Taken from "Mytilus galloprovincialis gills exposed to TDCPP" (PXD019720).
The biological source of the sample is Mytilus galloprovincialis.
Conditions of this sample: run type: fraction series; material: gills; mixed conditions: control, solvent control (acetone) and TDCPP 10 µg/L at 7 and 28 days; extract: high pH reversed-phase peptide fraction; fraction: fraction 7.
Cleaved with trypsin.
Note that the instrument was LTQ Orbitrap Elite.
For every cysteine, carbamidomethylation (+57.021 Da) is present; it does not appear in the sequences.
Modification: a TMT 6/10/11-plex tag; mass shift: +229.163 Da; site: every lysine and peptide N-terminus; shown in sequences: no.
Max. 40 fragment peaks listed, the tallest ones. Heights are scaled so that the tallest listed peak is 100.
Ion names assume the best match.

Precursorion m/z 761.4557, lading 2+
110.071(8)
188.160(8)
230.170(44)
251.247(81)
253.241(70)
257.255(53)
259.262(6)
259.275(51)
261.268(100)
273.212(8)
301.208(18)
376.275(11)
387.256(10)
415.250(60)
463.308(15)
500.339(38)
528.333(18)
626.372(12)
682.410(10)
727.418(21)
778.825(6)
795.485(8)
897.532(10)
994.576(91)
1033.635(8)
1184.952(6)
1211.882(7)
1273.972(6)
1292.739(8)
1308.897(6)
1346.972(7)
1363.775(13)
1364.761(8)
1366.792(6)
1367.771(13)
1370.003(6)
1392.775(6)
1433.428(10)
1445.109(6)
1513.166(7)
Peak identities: 376.275 y1+ +K; 463.308 y2+ +S; 626.372 y3+ +Y; 727.418 y4+ +T; 897.532 y6+ +GL; 994.576 y7+ +P; 301.208 b1+ +A; 415.250 b2+ +N; 528.333 b3+ +I; 682.410 b5+ +PG; 795.485 b6+ +L; 273.212 a1+; 387.256 a2+; 500.339 a3+; 230.170 intact tag
ID: ANIPGLTYSK
Certainty: 99%
Formula: C64[13C]8H118N14[15N]2O19 | Matched intensity: 42% | Source protein: EF-hand domain-containing protein (MGAL_10B047810, A0A8B6FSS3) | Protein positions: 30-39 | Taxon: Mytilus galloprovincialis | Cleavage: one end was not made by the enzyme